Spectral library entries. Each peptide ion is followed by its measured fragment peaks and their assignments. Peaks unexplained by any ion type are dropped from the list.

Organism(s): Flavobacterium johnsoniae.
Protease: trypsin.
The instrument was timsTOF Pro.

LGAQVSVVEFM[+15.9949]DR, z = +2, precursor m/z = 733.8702
1097.535 [19.4] = y9,
998.464 [100.0] = y8,
911.433 [71.6] = y7,
812.367 [70.7] = y6,
754.449 [12.4] = b8,
713.288 [42.2] = y5,
655.370 [10.9] = b7,
649.294 [8.0] = y5-CH4SO,
613.291 [16.1] = y10++,
604.296 [8.5] = y10-H2O++,
556.302 [13.8] = b6,
437.183 [7.2] = y3,
420.156 [9.7] = y3-NH3,
370.209 [20.7] = b4,
356.193 [26.6] = int GAQV,
342.213 [15.2] = a4,
242.147 [7.2] = b3
Probability: 99%

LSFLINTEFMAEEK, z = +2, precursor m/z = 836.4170
1671.836 [66.6] = prec,
1471.714 [43.9] = y12,
1453.691 [40.3] = y12-H2O,
1324.642 [26.5] = y11,
1267.633 [11.3] = b11,
1211.566 [43.0] = y10,
1098.480 [100.0] = y9,
984.434 [25.2] = y8,
900.482 [13.8] = b8-H2O,
754.343 [28.4] = y6,
607.285 [6.5] = y5,
574.359 [19.0] = b5,
476.238 [11.1] = y4,
461.274 [78.6] = b4,
443.263 [6.7] = b4-H2O,
433.278 [23.9] = a4,
405.203 [22.5] = y3,
348.191 [36.7] = b3,
330.182 [66.8] = b3-H2O,
261.159 [7.6] = int FL
Probability: 99%

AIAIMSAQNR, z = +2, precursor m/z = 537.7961
890.454 [71.6] = y8,
873.433 [4.0] = y8-NH3,
819.413 [37.5] = y7,
706.332 [100.0] = y6,
688.325 [5.9] = y6-H2O,
575.291 [44.4] = y5,
558.264 [2.8] = y5-NH3,
488.259 [18.2] = y4,
417.221 [2.1] = y3,
369.251 [4.3] = b4,
316.169 [1.7] = int AIM,
256.167 [3.0] = b3
Probability: 90%

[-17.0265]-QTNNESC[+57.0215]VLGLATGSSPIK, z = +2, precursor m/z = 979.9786
1302.725 [5.5] = y13,
1199.529 [6.2] = b11,
1142.671 [16.6] = y12,
1086.445 [16.2] = b10,
1069.423 [10.1] = b10-NH3,
1043.605 [60.7] = y11,
1029.414 [10.2] = b9,
930.516 [100.0] = y10,
916.356 [16.9] = b8,
899.323 [18.6] = b8-NH3,
873.504 [13.1] = y9,
817.273 [18.9] = b7,
800.253 [6.0] = b7-NH3,
799.275 [21.2] = b7-H2O,
789.280 [7.1] = a7,
760.415 [63.9] = y8,
750.895 [8.2] = y15-H2O++,
695.376 [5.1] = y14++,
689.396 [42.7] = y7,
657.247 [48.2] = b6,
651.860 [6.5] = y13++,
639.236 [26.0] = b6-H2O,
588.339 [14.4] = y6,
570.220 [79.9] = b5,
552.209 [8.7] = b5-H2O,
542.221 [12.5] = a5,
441.176 [11.5] = b4,
424.147 [10.2] = b4-NH3,
357.249 [8.9] = y3
Probability: 99%

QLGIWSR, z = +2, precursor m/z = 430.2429
731.413 [16.4] = y6,
685.374 [2.4] = b6,
667.354 [2.5] = b6-H2O,
618.333 [100.0] = y5,
601.317 [4.2] = y5-NH3,
600.329 [2.4] = y5-H2O,
561.313 [13.2] = y4,
448.230 [56.8] = y3,
394.251 [4.4] = b4-H2O,
262.156 [1.8] = y2,
214.156 [1.7] = a2
Probability: 99%

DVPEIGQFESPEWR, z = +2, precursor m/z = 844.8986
1573.754 [2.1] = y13,
1474.703 [100.0] = y12,
1248.607 [2.6] = y10,
1135.522 [7.9] = y9,
1102.504 [1.9] = b10,
1078.502 [4.2] = y8,
950.445 [4.5] = y7,
803.375 [3.5] = y6,
674.317 [3.0] = y5,
611.301 [1.7] = b6,
587.298 [7.2] = y4,
554.280 [4.8] = b5,
441.190 [5.3] = b4,
361.201 [3.7] = y2,
227.103 [2.8] = int PE
Probability: 99%